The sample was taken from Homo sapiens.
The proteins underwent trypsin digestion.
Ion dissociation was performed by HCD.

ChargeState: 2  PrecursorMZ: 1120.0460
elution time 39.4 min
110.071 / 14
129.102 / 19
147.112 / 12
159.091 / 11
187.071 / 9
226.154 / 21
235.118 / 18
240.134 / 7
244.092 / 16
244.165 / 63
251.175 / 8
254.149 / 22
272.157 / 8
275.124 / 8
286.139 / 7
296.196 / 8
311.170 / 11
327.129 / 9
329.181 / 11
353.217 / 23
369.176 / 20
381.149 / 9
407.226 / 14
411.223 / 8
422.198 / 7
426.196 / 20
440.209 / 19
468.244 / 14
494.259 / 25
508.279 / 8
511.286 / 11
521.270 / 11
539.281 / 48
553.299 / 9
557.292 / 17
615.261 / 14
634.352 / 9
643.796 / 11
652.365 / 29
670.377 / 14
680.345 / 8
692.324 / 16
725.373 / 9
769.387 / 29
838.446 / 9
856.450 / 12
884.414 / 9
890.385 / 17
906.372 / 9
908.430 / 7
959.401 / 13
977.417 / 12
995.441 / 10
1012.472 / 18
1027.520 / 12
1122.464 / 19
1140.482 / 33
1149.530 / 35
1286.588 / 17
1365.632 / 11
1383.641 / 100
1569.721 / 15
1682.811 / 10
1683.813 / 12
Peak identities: 110.071 = imm H, 129.102 = y1-H2O, 147.112 = y1, 159.091 = imm W, 187.071 = b2, 226.154 = y2-H2O, 235.118 = internal-PH, 244.092 = b3, 244.165 = y2, 254.149 = internal-GLT-H2O, 272.157 = internal-GLT, 275.124 = internal-HH, 286.139 = internal-DGL, 381.149 = internal-HQD, 407.226 = y3, 440.209 = b5-H2O, 494.259 = y4, 539.281 = b6-H2O, 557.292 = b6, 615.261 = internal-PHHQD, 643.796 = y10^2, 652.365 = b7-H2O, 670.377 = b7, 692.324 = y11^2, 769.387 = y6, 838.446 = b8-H2O, 856.450 = b8, 884.414 = y7, 908.430 = b16-NH3^2, 995.441 = y8-NH3, 1012.472 = y8, 1149.530 = y9, 1286.588 = y10, 1365.632 = y11-H2O, 1383.641 = y11, 1569.721 = y12, 1682.811 = y13, 1683.813 = y13+i
Sequence: ADGLTVLWPHHQDFQSYPK
Match probability: 0.99
Molecular formula: C104H147N27O29 | Monoisotopic mass: 2238.0858 Da | Mass error: -3.7 ppm | Bonds covered: 14 of 18 | Organism: Homo sapiens | Precursor neutral mass: 2238.077 Da